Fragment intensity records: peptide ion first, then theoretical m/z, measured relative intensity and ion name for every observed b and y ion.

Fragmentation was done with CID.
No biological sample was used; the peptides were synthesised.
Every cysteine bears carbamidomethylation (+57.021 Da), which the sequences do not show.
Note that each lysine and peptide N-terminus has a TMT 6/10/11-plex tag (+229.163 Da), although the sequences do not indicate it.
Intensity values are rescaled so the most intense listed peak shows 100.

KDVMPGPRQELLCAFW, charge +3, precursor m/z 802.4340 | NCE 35
352.166	19	y2
401.265	4	b3(2+)
466.786	8	b4(2+)
543.823	1	b6(2+)
583.233	1	y4
670.400	2	b8(2+)
702.455	5	b2
734.429	26	b9(2+)
737.369	4	y12(2+)
855.492	12	b11(2+)
912.034	32	b12(2+)
932.564	5	b4
992.050	13	b13(2+)
1027.568	100	b14(2+)
1029.617	9	b5
1101.102	60	b15(2+)
1473.731	3	y12
1703.840	1	y14

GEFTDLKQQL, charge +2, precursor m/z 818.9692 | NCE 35
388.219	3	y3
416.234	14	b2
563.303	7	b3
611.356	3	y8(2+)
625.363	31	b7(2+)
664.350	3	b4
675.877	10	y9(2+)
689.393	48	b8(2+)
745.477	17	y4
753.422	100	b9(2+)
779.377	90	b5
858.561	76	y5
892.461	10	b6
973.588	10	y6
1074.636	10	y7
1221.704	17	y8
1249.719	7	b7
1350.747	3	y9

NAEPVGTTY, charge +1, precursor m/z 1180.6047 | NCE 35
344.213	8	b1
415.250	16	b2
544.293	100	b3
637.319	19	y6
641.346	11	b4
740.414	42	b5
766.362	2	y7
797.435	20	b6
837.399	1	y8
898.483	32	b7
999.531	35	b8